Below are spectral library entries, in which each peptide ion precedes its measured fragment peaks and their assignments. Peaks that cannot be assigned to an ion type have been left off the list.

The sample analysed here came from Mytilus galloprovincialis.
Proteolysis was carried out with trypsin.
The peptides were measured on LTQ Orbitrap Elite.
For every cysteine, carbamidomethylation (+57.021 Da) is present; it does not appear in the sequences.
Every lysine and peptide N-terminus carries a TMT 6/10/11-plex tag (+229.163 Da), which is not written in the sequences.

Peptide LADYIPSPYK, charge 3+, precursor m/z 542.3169
```text
136.08|14 (immonium Y)
230.17|21 (intact tag)
315.26|4 (a(1))
318.70|3 (y(3)^2)
343.25|9 (b(1))
376.28|23 (y(1))
414.29|5 (b(2))
529.32|100 (b(3))
539.34|23 (y(2))
636.39|16 (y(3))
664.39|11 (a(4))
692.38|29 (b(4))
723.42|4 (y(4))
777.47|4 (a(5))
805.47|5 (b(5))
820.48|5 (y(5))
```
Confidence: high, 99%

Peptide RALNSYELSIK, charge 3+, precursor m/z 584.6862
```text
136.08|52 (immonium Y)
230.17|100 (intact tag)
376.28|88 (y(1))
440.28|15 (b(2)-NH3)
489.36|30 (y(2))
553.37|16 (b(3)-NH3)
576.39|59 (y(3))
667.41|19 (b(4)-NH3)
689.48|23 (y(4))
743.47|57 (a(5))
754.44|24 (b(5)-NH3)
771.47|33 (b(5))
818.52|9 (y(5))
906.54|55 (a(6))
934.53|23 (b(6))
1035.58|55 (a(7))
1063.57|61 (b(7))
1245.67|10 (b(9)-H2O)
```
Confidence: high, 99%